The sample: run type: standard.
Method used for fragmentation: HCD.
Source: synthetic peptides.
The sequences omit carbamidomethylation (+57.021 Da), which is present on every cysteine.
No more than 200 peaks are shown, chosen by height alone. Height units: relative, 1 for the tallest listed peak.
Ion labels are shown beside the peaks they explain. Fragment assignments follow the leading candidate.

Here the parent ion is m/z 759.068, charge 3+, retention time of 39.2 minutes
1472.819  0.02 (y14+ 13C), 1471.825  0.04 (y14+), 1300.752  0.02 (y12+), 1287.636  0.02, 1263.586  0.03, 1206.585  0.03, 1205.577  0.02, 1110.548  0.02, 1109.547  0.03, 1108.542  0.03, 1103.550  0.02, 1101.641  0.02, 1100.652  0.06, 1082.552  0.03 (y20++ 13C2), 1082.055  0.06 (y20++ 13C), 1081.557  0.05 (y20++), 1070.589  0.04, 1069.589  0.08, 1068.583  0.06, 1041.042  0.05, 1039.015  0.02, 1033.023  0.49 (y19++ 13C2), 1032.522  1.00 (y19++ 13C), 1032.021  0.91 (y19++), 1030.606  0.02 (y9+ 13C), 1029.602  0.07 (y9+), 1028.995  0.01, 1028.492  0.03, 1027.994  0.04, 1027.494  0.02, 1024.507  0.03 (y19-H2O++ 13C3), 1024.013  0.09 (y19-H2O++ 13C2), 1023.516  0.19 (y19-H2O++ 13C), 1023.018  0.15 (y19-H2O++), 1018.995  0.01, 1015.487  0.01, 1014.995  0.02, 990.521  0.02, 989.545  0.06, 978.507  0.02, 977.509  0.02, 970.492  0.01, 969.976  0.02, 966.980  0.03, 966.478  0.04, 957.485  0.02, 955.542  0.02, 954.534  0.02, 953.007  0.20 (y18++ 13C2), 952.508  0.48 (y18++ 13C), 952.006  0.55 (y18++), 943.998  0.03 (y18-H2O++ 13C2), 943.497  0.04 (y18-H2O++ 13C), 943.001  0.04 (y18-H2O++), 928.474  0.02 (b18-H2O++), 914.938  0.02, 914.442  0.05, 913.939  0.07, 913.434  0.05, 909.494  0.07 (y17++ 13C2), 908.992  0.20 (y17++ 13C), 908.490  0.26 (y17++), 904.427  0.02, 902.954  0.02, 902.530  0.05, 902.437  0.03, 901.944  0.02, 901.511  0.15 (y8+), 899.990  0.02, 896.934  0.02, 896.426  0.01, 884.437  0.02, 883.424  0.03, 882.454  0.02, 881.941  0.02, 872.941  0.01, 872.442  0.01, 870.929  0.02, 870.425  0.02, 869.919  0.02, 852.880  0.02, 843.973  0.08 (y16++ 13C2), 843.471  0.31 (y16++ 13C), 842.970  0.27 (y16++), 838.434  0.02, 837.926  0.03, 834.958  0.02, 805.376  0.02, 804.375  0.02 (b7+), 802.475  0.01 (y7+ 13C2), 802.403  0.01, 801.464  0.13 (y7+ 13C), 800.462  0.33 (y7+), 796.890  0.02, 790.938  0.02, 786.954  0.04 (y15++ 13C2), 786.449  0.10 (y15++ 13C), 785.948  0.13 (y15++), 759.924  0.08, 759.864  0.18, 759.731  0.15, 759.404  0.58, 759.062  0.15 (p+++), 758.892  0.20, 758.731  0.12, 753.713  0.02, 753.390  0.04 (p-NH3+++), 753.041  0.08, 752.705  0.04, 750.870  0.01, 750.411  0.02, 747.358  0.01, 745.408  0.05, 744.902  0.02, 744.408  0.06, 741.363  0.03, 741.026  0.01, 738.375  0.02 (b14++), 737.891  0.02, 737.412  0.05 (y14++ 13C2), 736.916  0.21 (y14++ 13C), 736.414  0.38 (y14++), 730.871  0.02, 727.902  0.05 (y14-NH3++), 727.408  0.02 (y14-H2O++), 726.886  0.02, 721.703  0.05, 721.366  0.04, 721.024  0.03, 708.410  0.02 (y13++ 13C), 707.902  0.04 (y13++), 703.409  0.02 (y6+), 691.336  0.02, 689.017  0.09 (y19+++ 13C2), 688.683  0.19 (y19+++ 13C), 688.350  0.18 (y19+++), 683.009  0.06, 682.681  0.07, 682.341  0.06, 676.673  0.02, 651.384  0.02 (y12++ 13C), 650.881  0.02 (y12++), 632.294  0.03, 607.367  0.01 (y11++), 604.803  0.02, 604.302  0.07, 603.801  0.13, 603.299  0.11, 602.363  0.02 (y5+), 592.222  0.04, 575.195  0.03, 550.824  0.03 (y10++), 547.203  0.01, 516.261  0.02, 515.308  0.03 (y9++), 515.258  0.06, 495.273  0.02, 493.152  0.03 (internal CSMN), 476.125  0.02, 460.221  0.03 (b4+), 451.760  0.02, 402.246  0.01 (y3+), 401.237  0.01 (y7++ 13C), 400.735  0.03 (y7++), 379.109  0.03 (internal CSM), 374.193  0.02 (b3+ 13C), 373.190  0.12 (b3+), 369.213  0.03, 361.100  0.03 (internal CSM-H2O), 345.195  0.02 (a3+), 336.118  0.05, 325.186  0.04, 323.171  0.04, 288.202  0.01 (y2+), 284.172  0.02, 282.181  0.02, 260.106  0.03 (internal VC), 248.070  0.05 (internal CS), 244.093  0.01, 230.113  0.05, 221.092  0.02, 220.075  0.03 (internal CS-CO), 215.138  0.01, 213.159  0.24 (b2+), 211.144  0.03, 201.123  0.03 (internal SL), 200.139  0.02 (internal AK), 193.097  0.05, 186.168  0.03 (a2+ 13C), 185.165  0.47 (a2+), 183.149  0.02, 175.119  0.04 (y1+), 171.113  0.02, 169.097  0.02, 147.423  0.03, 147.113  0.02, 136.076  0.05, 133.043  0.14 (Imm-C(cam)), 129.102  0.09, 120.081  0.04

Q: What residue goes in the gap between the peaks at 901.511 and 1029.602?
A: gap=128.091; residue=lysine (K); residue mass=128.095

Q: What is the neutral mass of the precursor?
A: 2274.182 Da, found by subtracting 1.00728 from the m/z and multiplying the difference by 3.

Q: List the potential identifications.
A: LVCSMNVGNSLAKTPTSLNIR, 99%